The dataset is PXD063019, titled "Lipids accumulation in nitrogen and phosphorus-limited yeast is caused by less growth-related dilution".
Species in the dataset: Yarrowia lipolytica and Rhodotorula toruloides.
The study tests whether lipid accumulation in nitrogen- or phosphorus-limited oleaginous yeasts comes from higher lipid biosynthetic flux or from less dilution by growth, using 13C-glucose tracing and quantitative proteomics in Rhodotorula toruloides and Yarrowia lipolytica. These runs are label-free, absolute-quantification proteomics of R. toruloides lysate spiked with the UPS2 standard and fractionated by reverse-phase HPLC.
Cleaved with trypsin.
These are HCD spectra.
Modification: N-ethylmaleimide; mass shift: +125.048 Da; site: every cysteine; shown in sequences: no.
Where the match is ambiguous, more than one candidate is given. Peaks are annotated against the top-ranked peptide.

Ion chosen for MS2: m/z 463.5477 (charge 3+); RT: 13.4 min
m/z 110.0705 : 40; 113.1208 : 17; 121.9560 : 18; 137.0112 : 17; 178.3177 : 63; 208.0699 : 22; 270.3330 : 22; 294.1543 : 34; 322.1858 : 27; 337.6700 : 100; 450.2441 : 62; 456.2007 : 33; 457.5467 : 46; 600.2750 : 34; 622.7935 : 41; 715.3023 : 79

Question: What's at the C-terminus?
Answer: R (arginine).

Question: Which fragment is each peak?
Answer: 322.1858 (y2 +FR), 450.2441 (y3 +Q), 294.1543 (y4++ +H), 337.6700 (y5++ +S), 622.7935 (y10++), 600.2750 (b6), 715.3023 (b7 +D), 457.5467 (precursor-H2O+++), 110.0705 (H immonium)

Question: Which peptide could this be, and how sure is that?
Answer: GSSRPDDSHQFR (secure, 99%)

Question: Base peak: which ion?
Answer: m/z 337.6700 corresponds to y5++, i.e. the last 5 residues (SHQFR), charge 2+.

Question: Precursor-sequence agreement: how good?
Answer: Calculated m/z 463.5482 implies an error of -1.2 ppm.

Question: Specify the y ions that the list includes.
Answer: y2, y3, y4, y5 and y10.